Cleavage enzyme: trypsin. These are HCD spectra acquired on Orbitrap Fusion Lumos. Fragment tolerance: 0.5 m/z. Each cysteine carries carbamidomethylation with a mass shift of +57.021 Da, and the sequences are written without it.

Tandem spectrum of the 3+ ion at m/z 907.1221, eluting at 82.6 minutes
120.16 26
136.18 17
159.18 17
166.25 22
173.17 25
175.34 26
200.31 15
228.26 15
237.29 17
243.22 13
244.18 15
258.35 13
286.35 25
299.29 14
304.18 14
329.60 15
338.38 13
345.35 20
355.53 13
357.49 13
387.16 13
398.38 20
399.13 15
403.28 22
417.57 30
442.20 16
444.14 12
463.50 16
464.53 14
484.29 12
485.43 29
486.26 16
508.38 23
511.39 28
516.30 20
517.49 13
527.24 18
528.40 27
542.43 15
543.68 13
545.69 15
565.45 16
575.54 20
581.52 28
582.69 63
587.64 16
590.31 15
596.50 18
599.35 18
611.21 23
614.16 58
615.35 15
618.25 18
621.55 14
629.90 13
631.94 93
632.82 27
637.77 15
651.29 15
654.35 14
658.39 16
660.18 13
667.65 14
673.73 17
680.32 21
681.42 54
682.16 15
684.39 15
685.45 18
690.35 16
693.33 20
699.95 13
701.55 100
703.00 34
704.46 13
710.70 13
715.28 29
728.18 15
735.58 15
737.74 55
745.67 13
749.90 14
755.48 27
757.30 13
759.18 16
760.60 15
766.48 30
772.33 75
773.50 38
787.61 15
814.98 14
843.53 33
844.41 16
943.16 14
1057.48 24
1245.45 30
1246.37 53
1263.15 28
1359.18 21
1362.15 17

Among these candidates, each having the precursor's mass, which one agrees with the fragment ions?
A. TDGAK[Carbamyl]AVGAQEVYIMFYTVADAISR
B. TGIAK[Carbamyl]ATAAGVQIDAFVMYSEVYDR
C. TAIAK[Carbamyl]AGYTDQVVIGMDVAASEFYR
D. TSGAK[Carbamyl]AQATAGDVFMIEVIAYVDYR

C, peptide TAIAK[Carbamyl]AGYTDQVVIGMDVAASEFYR.

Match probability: 90%
Fragment ions: 120.16 imm F | 136.18 imm Y | 173.17 b2 | 175.34 y1 | 258.35 a3 | 286.35 b3 | 338.38 y2 | 357.49 b4 | 485.43 y3 | 511.39 b5-NH3 | 528.40 b5 | 581.52 b6-H2O | 582.69 b11(2+) | 599.35 b6 | 614.16 y4 | 615.35 y4 13C | 631.94 b12(2+) | 681.42 b13(2+) | 684.39 y5-NH3 | 701.55 y5 | 737.74 b14(2+) | 755.48 y6-NH3 | 766.48 b15(2+) | 772.33 y6 | 773.50 y6 13C | 843.53 y7 | 844.41 y7 13C | 1057.48 y9